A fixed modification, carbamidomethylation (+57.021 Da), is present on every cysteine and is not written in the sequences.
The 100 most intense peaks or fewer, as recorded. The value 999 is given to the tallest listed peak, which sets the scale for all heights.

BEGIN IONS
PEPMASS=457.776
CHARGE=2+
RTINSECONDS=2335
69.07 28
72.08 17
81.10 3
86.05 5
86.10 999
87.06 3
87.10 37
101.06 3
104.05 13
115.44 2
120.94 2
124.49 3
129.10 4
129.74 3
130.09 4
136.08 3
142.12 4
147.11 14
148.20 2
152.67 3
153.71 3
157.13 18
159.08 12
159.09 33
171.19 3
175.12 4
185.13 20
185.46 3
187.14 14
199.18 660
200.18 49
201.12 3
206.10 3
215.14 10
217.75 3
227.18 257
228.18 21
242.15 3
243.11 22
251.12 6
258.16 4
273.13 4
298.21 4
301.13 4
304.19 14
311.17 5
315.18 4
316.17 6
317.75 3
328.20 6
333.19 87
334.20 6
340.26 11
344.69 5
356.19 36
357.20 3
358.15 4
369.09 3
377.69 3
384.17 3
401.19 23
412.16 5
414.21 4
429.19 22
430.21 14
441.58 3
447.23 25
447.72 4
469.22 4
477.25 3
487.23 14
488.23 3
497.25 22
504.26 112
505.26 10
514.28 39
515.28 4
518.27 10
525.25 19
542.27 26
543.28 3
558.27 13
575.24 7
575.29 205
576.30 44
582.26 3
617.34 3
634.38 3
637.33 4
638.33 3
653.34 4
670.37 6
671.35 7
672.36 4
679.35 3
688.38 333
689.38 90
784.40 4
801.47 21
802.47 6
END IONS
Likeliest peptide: IIIAGNWK
Confidence in the match: high, 99%
Other candidates: n/a
Matched intensity: 89% | Bond coverage: 7 of 7 | Species: Synechocystis sp. | Observed mass: 913.537 Da
Fragment annotation:
147.11,y1+ +K
333.19,y2+ +W
447.23,y3+ +N
504.26,y4+ +G
575.29,y5+ +A
688.38,y6+ +I
344.69,y6++
801.47,y7+ +I
227.18,b2+ +II
340.26,b3+ +I
129.10,y1-H2O+
130.09,y1-NH3+
315.18,y2-H2O+
316.17,y2-NH3+
430.21,y3-NH3+
487.23,y4-NH3+
558.27,y5-NH3+
671.35,y6-NH3+
199.18,a2+
157.13,int(IA-CO)
185.13,int(IA)
242.15,int(IAG)
243.11,int(AGN)
273.13,int(NW-CO)
298.21,int(IIA)
301.13,int(NW)
356.19,int(IAGN)
358.15,int(GNW)
429.19,int(AGNW)
86.10,imm L/I
87.06,imm N
159.09,imm W
87.10,imm L/I isotope
200.18,a2+ isotope
228.18,b2+ isotope
334.20,y2+ isotope
357.20,int(IAGN) isotope
488.23,y4-NH3+ isotope
505.26,y4+ isotope
576.30,y5+ isotope
672.36,y6-NH3+ isotope
689.38,y6+ isotope
802.47,y7+ isotope

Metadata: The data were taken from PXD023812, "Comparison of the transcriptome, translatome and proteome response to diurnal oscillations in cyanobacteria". The sample analysed here came from Synechocystis sp. PCC 6803 substr. GT-I. Sample conditions: strain: PCC 6803 substrain GT-I; material: cells; medium: BG-11; setting: turbidostat photobioreactor, artificial day-night light regime, 7% CO2. Digestion of the proteins employed trypsin. Data were collected with HCD fragmentation on Q Exactive HF.